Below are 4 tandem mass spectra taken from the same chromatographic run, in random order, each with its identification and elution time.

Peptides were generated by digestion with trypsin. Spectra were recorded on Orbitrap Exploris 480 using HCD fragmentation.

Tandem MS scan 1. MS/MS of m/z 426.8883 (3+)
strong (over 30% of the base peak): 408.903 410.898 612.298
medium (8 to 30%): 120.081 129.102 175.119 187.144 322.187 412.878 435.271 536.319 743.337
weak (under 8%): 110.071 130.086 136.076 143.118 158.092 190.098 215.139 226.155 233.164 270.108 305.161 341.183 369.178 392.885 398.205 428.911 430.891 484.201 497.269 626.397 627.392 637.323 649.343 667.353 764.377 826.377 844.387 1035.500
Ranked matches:
1) KPGDVDMTIFR (prob. 99%)
Assigned peaks:
175.119: y1
322.187: y2
435.271: y3
536.319: y4
667.353: y5
226.155: b2
398.205: b4
497.269: b5
612.298: b6
743.337: b7
844.387: b8
158.092: y1-NH3
305.161: y2-NH3
649.343: y5-H2O
764.377: y6-H2O
1035.500: y9-H2O
826.377: b8-H2O
187.144: internal-TI-CO
215.139: internal-TI
270.108: internal-PGD
369.178: internal-PGDV
484.201: internal-PGDVD
120.081: imm(F)
Elution time: 25.1 minutes

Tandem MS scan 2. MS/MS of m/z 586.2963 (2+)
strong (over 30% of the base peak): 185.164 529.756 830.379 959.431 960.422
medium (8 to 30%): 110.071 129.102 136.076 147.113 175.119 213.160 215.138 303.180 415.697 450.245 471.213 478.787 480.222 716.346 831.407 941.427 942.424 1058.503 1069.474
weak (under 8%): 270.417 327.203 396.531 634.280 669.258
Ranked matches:
1) IVENEHFQR (prob. 99%)
Assigned peaks:
175.119: y1
303.180: y2
450.245: y3
716.346: y5
830.379: y6
415.697: y6++
959.431: y7
480.222: y7++
1058.503: y8
529.756: y8++
213.160: b2
941.427: y7-H2O
942.424: y7-NH3
471.213: y7-H2O++
185.164: a2
110.071: imm(H)
Elution time: 17.0 minutes

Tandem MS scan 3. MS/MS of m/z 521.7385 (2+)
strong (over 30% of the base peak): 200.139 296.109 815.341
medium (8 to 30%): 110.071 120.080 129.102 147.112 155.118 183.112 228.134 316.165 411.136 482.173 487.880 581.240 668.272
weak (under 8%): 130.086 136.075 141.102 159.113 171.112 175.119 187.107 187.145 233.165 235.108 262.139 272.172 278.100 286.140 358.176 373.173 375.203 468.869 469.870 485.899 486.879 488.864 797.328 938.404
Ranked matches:
1) NLFSVADC[Methylthio]K (prob. 99%)
Assigned peaks:
147.112: y1
296.109: y2
411.136: y3
482.173: y4
581.240: y5
668.272: y6
815.341: y7
228.134: b2
375.203: b3
129.102: y1-H2O
130.086: y1-NH3
278.100: y2-H2O
797.328: y7-H2O
358.176: b3-NH3
200.139: a2
159.113: internal-SV-CO
171.112: internal-VA
187.107: internal-SV
235.108: internal-FS
286.140: internal-VAD
373.173: internal-SVAD
120.080: imm(F)
Elution time: 29.0 minutes

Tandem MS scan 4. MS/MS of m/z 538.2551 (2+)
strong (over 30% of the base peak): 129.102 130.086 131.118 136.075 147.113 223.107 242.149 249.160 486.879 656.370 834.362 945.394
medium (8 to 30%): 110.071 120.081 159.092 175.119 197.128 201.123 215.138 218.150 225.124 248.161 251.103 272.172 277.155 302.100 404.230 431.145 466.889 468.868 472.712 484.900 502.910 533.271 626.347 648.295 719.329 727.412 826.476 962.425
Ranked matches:
1) LQDADEWAK (prob. 99%)
Assigned peaks:
147.113: y1
218.150: y2
404.230: y3
533.271: y4
648.295: y5
719.329: y6
834.362: y7
962.425: y8
242.149: b2
129.102: y1-H2O
130.086: y1-NH3
201.123: y2-NH3
945.394: y8-NH3
472.712: y8-H2O++
225.124: b2-NH3
302.100: internal-DAD
159.092: imm(W)
Elution time: 21.3 minutes